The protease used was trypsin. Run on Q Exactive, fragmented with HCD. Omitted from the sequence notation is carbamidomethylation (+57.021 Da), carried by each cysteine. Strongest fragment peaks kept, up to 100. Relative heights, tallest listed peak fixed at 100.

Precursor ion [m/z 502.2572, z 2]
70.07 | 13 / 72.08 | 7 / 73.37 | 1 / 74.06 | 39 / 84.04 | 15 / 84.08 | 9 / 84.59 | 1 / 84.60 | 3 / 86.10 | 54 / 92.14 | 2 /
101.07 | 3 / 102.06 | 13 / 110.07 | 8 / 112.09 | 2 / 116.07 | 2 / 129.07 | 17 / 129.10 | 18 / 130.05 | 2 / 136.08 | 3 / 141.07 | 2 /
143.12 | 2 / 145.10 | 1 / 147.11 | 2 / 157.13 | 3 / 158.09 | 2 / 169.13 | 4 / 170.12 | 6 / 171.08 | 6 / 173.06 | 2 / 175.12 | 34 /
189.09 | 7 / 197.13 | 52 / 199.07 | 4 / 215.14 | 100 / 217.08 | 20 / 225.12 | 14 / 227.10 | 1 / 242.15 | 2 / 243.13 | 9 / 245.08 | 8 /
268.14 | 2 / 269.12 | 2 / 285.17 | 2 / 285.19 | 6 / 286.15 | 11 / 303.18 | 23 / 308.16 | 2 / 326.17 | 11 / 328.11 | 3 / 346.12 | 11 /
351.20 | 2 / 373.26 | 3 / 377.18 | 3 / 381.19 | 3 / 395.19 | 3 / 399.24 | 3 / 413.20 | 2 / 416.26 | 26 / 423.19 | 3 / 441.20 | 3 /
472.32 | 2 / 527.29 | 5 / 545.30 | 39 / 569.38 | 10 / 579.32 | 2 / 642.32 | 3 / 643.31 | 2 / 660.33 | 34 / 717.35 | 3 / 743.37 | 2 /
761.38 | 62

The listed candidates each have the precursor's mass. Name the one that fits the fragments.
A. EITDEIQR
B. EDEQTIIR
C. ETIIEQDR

A fits best. b and y ions matched to peaks: 8 for A, 2 for B and 2 for C.

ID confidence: 99%
Assigned peaks: 175.12 = y1 +R, 303.18 = y2 +Q, 416.26 = y3 +I, 545.30 = y4 +E, 660.33 = y5 +D, 761.38 = y6 +T, 381.19 = y6^2, 243.13 = b2 +EI, 158.09 = y1-NH3, 285.17 = y2-H2O, 286.15 = y2-NH3, 399.24 = y3-NH3, 527.29 = y4-H2O, 642.32 = y5-H2O, 643.31 = y5-NH3, 743.37 = y6-H2O, 225.12 = b2-H2O, 326.17 = b3-H2O, 441.20 = b4-H2O, 102.06 = a1, 215.14 = a2, 189.09 = int TD-CO, 199.07 = int TD-H2O, 217.08 = int TD, 242.15 = int IQ, 245.08 = int DE, 328.11 = int TDE-H2O, 346.12 = int TDE, 74.06 = immonium T, 84.04 = immonium E-H2O, 86.10 = immonium L/I, 101.07 = immonium Q, 112.09 = immonium R-NH3
Probable co-eluting peptide: LGLHSAPEKPVVVR, charge 3, m/z 501.30; its peaks: 373.26 = y3, 472.32 = y4, 569.38 = y5, 579.32 = b6